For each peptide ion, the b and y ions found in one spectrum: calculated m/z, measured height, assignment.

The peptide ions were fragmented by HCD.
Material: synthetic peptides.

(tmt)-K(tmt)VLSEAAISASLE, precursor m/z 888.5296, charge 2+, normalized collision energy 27
148.060 (40) = y1+
261.145 (110) = y2+
348.177 (60) = y3+
419.214 (30) = y4+
506.246 (80) = y5+
543.850 (130) = b6++
579.368 (679) = b7++
587.428 (30) = b1+
619.330 (30) = y6+
635.910 (999) = b8++
679.426 (659) = b9++
686.497 (20) = b2+
714.945 (380) = b10++
758.461 (979) = b11++
799.581 (30) = b3+
815.003 (100) = b12++
886.613 (20) = b4+
1015.655 (30) = b5+
1086.692 (50) = b6+
1157.729 (110) = b7+
1270.813 (130) = b8+
1357.846 (40) = b9+
1428.883 (20) = b10+
1515.915 (10) = b11+

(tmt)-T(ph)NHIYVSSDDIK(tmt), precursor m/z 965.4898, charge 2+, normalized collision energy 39
376.276 (749) = y1+
411.184 (110) = b1+
489.360 (999) = y2+
604.387 (410) = y3+
662.286 (70) = b3+
719.414 (70) = y4+
806.446 (140) = y5+
893.478 (340) = y6+
992.546 (210) = y7+
1155.609 (290) = y8+
1268.694 (100) = y9+

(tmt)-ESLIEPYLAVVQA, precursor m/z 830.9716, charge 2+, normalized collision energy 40
218.114 (70) = y2+
317.182 (30) = y3+
359.213 (70) = b1+
446.245 (130) = b2+
559.329 (330) = b3+
672.413 (390) = b4+
801.456 (999) = b5+
898.508 (70) = b6+
1061.572 (320) = b7+
1174.656 (50) = b8+
1245.693 (30) = b9+

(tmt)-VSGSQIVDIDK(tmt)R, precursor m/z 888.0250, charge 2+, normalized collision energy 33
175.119 (120) = y1+
329.239 (290) = b1+
416.271 (40) = b2+
532.377 (999) = y2+
560.324 (80) = b4+
688.383 (150) = b5+
760.488 (340) = y4+
800.969 (40) = b11++
801.467 (160) = b6+
875.515 (40) = y5+
900.535 (110) = b7+
974.583 (40) = y6+
1015.562 (320) = b8+
1087.667 (30) = y7+
1128.646 (30) = b9+
1243.673 (390) = b10+
1359.779 (40) = y10+
1446.811 (150) = y11+

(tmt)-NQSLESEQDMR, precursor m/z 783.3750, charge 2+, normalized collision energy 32
175.119 (130) = y1+
306.159 (999) = y2+
344.213 (110) = b1+
421.186 (20) = y3+
472.272 (80) = b2+
549.245 (80) = y4+
559.304 (90) = b3+
672.388 (80) = b4+
678.288 (10) = y5+
765.320 (110) = y6+
801.430 (200) = b5+
888.462 (60) = b6+
894.362 (40) = y7+
1007.446 (40) = y8+
1017.505 (110) = b7+
1094.478 (90) = y9+
1145.564 (50) = b8+
1222.537 (50) = y10+
1260.591 (529) = b9+
1391.631 (50) = b10+

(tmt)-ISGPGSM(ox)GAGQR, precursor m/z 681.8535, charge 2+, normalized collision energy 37
175.119 (509) = y1+
303.178 (40) = y2+
343.254 (999) = b1+
360.199 (70) = y3+
430.286 (440) = b2+
431.236 (70) = y4+
487.308 (320) = b3+
488.258 (160) = y5+
584.361 (20) = b4+
728.414 (230) = b6+
875.449 (50) = b7+
876.399 (50) = y9+
932.471 (60) = b8+
933.421 (70) = y10+
1003.508 (70) = b9+
1020.453 (240) = y11+
1188.588 (30) = b11+

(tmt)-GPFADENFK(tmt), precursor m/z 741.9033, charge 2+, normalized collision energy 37
287.192 (612) = b1+
376.276 (580) = y1+
384.244 (64) = b2+
523.344 (387) = y2+
531.313 (387) = b3+
598.811 (32) = y8++
602.350 (306) = b4+
637.387 (403) = y3+
717.377 (999) = b5+
766.430 (612) = y4+
846.419 (322) = b6+
881.457 (322) = y5+
952.494 (274) = y6+
960.462 (354) = b7+
1099.562 (113) = y7+
1107.531 (161) = b8+
1196.615 (306) = y8+

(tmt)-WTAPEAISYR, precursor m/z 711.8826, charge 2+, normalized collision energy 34
175.119 (929) = y1+
338.182 (120) = y2+
416.250 (999) = b1+
425.214 (150) = y3+
517.297 (599) = b2+
538.298 (60) = y4+
588.334 (879) = b3+
609.336 (639) = y5+
685.387 (20) = b4+
738.378 (40) = y6+
814.430 (430) = b5+
835.431 (480) = y7+
885.467 (440) = b6+
906.468 (290) = y8+
998.551 (170) = b7+
1007.516 (629) = y9+
1085.583 (120) = b8+
1248.646 (70) = b9+

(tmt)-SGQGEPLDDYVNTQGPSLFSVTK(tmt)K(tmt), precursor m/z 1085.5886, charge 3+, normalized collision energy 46
317.202 (90) = b1+
374.224 (80) = b2+
376.276 (100) = y1+
502.282 (200) = b3+
559.304 (240) = b4+
688.346 (999) = b5+
733.534 (100) = y2+
785.399 (90) = b6+
834.581 (120) = y3+
898.483 (70) = b7+
933.650 (50) = y4+
1013.510 (150) = b8+
1020.682 (80) = y5+
1128.537 (450) = b9+
1167.750 (30) = y6+
1280.834 (20) = y7+
1291.600 (80) = b10+
1367.866 (20) = y8+
1390.669 (20) = b11+
1521.940 (20) = y10+

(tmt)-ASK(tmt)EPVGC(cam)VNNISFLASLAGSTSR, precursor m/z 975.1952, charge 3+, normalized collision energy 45
175.119 (609) = y1+
262.151 (180) = y2+
301.207 (430) = b1+
363.199 (120) = y3+
373.252 (140) = b3++
388.239 (260) = b2+
437.774 (969) = b4++
450.231 (120) = y4+
486.300 (599) = b5++
507.252 (250) = y5+
535.834 (729) = b6++
564.345 (529) = b7++
578.289 (310) = y6+
644.360 (999) = b8++
691.373 (200) = y7+
693.894 (300) = b9++
745.497 (300) = b3+
750.916 (689) = b10++
778.405 (450) = y8+
807.937 (460) = b11++
849.442 (609) = y9+
864.479 (50) = b12++
874.540 (589) = b4+
907.995 (40) = b13++
962.527 (380) = y10+
971.593 (170) = b5+
1070.661 (150) = b6+
1109.595 (300) = y11+
1127.682 (120) = b7+
1196.627 (759) = y12+
1287.713 (90) = b8+
1309.711 (150) = y13+
1386.781 (40) = b9+
1423.754 (70) = y14+
1537.797 (90) = y15+

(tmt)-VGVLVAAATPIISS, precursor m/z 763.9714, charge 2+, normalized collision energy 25
193.082 (60) = y2+
306.166 (130) = y3+
329.239 (10) = b1+
485.328 (20) = b3+
516.303 (519) = y5+
598.413 (40) = b4+
617.350 (80) = y6+
697.481 (130) = b5+
768.518 (130) = b6+
839.555 (170) = b7+
910.592 (300) = b8+
1011.640 (999) = b9+
1221.777 (150) = b11+
1334.861 (10) = b12+

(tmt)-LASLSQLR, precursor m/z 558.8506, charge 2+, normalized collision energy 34
175.119 (999) = y1+
288.203 (145) = y2+
343.254 (736) = b1+
414.291 (342) = b2+
416.262 (39) = y3+
501.323 (486) = b3+
503.294 (118) = y4+
614.407 (579) = b4+
616.378 (79) = y5+
701.440 (500) = b5+
703.410 (355) = y6+
774.447 (946) = y7+
829.498 (723) = b6+
942.582 (355) = b7+